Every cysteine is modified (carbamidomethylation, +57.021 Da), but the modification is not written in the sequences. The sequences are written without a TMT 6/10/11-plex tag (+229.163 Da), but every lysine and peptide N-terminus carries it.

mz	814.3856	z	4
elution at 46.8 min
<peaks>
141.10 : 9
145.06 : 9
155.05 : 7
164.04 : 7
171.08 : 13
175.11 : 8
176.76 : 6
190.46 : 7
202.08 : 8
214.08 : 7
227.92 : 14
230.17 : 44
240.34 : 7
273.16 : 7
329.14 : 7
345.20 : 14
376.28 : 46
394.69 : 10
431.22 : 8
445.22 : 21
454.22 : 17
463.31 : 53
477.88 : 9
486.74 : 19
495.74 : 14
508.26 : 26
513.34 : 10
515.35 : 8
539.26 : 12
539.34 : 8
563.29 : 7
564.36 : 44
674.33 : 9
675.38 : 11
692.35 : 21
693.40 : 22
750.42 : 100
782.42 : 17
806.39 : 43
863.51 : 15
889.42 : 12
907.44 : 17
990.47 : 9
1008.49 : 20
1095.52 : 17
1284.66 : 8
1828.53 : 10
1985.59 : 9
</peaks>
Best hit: DYPSNTTSSTSNSGNETSGSSTIGETSK, 0.90
PTMs: only the fixed ones; Calculated monoisotopic mass: 3253.5112 Da; Error: +0.6 ppm; Matched intensity: 65%; Bond coverage: 13 of 27; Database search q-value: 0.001; Species: Homo sapiens; Observed mass: 3253.513 Da
Interpreted peaks:
<peaks>
141.10 : 9 "?"
145.06 : 9 "int. SG"
155.05 : 7 "?"
164.04 : 7 "?"
171.08 : 13 "?"
175.11 : 8 "?"
176.76 : 6 "?"
190.46 : 7 "?"
202.08 : 8 "int. SN"
214.08 : 7 "?"
227.92 : 14 "?"
230.17 : 44 "tag ion"
240.34 : 7 "?"
273.16 : 7 "?"
329.14 : 7 "?"
345.20 : 14 "b1+"
376.28 : 46 "y1+"
394.69 : 10 "?"
431.22 : 8 "?"
445.22 : 21 "?"
454.22 : 17 "?"
463.31 : 53 "y2+"
477.88 : 9 "?"
486.74 : 19 "?"
495.74 : 14 "?"
508.26 : 26 "b2+"
513.34 : 10 "?"
515.35 : 8 "?"
539.26 : 12 "?"
539.34 : 8 "?"
563.29 : 7 "?"
564.36 : 44 "y3+"
674.33 : 9 "b4-H2O+"
675.38 : 11 "y4-H2O+"
692.35 : 21 "b4+"
693.40 : 22 "y4+"
750.42 : 100 "y5+"
782.42 : 17 "?"
806.39 : 43 "b5+"
863.51 : 15 "y6+"
889.42 : 12 "b6-H2O+"
907.44 : 17 "b6+"
990.47 : 9 "b7-H2O+"
1008.49 : 20 "b7+"
1095.52 : 17 "b8+"
1284.66 : 8 "?"
1828.53 : 10 "?"
1985.59 : 9 "?"
</peaks>

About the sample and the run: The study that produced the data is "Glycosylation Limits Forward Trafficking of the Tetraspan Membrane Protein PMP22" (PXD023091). Sample source (organism): Homo sapiens. Experimental condition: strain: HEK293; material: cell lysate; treatment: anti-myc co-immunoprecipitation (PMP22 bait); extract: anti-myc immunoprecipitate; method: TMT 6-plex, MudPIT LC-MS/MS. Proteins were cut into peptides with trypsin. Ions fragmented via HCD.